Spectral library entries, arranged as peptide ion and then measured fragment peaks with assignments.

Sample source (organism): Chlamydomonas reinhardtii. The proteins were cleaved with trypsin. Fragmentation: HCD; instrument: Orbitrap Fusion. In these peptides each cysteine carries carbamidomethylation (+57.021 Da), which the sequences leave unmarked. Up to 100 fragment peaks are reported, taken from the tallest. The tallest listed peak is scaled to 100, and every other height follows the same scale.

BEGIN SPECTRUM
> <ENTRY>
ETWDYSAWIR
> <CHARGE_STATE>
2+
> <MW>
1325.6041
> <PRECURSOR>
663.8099
m/e	Relative intensity	Annotation
117.76	4
120.08	7
130.07	12
130.38	5
136.08	12	imm Y
140.07	7
148.99	5
159.09	63	imm W
165.56	6
171.29	4
173.48	100
173.48	77
175.12	17	y1
185.09	16
187.09	7
189.19	6
197.13	5
202.19	4
203.10	9	a2
206.21	5
207.63	6
213.09	11	b2-H2O
217.43	5
218.19	4
231.10	8	b2
244.65	6
256.77	6
278.09	3
278.09	3
285.09	12
288.20	14	y2
296.05	6
302.11	19
304.77	6
314.13	6
314.27	6
321.43	6
331.27	5
340.21	6
361.39	6
369.44	6
374.77	6
377.90	6
381.15	6
381.57	5
387.67	6
399.17	10	b3-H2O
422.32	6
446.32	6
468.19	10
470.64	7
474.28	20	y3
479.18	7
481.16	6
514.19	21	b4-H2O
514.83	6
530.08	5
540.25	7	y8-NH3++
545.32	17	y4
586.60	6
602.26	5
623.25	6
625.29	5
632.35	69	y5
661.45	6
668.77	6
670.87	5
728.36	6
754.57	6
768.27	6
785.33	5
795.41	53	y6
808.10	5
810.95	6
814.20	6
822.57	6
828.33	7
832.47	6
834.35	6
844.37	6
882.28	7
910.44	66	y7
922.80	7
935.85	6
945.52	6
989.85	7
1018.07	6
1050.51	8
1090.71	5
1096.52	31	y8
1108.20	6
1119.14	6
1139.47	5
1178.34	6
1185.92	7
1232.07	6
1247.78	5
1300.70	6
1302.60	7
1320.22	6
END SPECTRUM
Assignment confidence: near certain, 99%